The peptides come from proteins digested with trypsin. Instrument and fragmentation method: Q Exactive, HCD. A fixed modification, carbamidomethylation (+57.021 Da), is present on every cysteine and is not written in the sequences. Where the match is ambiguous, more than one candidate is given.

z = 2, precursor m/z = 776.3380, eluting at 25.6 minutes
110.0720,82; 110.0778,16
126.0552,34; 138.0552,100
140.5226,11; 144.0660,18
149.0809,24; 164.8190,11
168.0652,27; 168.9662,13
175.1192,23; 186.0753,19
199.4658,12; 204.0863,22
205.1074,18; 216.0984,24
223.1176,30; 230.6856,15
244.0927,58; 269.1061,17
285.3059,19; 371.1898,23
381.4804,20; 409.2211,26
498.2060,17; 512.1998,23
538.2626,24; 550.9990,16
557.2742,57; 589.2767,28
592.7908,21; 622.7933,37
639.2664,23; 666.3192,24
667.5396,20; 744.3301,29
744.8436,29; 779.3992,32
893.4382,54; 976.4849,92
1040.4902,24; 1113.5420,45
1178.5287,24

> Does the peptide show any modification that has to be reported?
Yes. To be listed: oxidation on M5.

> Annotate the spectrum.
y1 +R (175.1192) | y3 +AY (409.2211) | y4 +E (538.2626) | y5 +Q (666.3192) | y6 +I (779.3992) | y7 +N (893.4382) | y8 +M[+15.9949] (1040.4902) | y9++ +H (589.2767) | b2 +NE (244.0927) | b4 +MH (512.1998) | y8-CH4SO (976.4849) | y9-CH4SO (1113.5420) | y9-CH4SO++ (557.2742) | a2 (216.0984) | int(IQE) (371.1898) | imm. H (110.0720)

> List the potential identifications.
NEMHM[+15.9949]NIQEAYR [secure]

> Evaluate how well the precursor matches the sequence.
The error is +0.5 ppm relative to the theoretical m/z of 776.3376.

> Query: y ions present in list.
y1, y3, y4, y5, y6, y7, y8 and y9.

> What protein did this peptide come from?
LINE-1 retrotransposable element ORF1 protein (O08905), residues 240 to 251; it is shared, with other genes numbering 6.